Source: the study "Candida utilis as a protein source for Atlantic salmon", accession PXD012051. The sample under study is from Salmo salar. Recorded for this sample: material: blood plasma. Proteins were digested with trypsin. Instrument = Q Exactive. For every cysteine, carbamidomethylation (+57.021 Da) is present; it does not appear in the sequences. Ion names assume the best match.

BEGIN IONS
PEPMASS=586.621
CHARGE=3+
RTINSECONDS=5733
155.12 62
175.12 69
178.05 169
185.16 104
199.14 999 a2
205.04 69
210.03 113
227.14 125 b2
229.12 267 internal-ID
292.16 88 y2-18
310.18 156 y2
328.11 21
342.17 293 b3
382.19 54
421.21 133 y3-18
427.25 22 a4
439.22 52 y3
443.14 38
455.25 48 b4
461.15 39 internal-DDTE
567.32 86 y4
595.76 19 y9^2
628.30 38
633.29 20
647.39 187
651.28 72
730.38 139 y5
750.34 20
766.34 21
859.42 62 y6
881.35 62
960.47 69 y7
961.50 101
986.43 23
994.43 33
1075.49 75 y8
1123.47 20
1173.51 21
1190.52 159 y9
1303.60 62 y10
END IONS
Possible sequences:
#1 [+26.0157]-SIDLLDDTEYKEYK (probable, 85%)
Mods: an acetaldehyde adduct on the N-terminus
Monoisotopic mass: 1756.8407 Da
Precursor neutral mass: 1756.841 Da
Residues the ladder does not order: S1-I2, Y13-K14